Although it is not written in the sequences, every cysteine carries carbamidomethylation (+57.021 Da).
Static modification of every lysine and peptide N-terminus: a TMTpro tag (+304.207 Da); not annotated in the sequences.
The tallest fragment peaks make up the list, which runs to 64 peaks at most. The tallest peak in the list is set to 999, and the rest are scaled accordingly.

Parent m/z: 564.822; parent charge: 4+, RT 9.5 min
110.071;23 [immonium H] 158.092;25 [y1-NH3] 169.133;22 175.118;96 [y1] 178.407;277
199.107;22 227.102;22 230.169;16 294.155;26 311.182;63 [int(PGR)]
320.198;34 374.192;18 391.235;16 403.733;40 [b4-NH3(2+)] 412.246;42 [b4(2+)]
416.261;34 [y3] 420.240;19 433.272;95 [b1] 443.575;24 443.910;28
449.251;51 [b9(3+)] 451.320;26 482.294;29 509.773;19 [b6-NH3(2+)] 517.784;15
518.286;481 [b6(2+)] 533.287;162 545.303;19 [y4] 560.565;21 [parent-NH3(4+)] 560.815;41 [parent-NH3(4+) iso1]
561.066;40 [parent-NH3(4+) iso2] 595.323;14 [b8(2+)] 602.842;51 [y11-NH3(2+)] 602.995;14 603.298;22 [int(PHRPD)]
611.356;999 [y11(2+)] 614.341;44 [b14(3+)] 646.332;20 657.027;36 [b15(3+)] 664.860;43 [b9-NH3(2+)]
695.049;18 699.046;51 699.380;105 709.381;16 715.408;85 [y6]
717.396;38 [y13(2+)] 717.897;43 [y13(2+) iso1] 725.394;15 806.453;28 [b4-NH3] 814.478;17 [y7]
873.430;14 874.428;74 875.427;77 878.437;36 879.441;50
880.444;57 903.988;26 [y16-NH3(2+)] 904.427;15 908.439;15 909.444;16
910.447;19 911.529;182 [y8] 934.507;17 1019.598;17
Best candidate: QPHRPDPGRPVGLEQLR
Probability: 99%
Mods: only the fixed ones | Matched intensity: 66% | Cleavages seen: 11 of 16 | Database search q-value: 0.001 | From protein: Acireductone dioxygenase (ADI1, Q9BV57) | Taxon: Homo sapiens | Observed mass: 2255.259 Da | Residues the ladder does not order: P2-R4, P5-D6, P7-G8, G12-L13

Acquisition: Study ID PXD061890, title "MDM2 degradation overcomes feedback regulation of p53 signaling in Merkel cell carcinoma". The sample was sourced from Homo sapiens. Proteolysis was carried out with trypsin. Instrument: Orbitrap Fusion Lumos; fragmentation: HCD.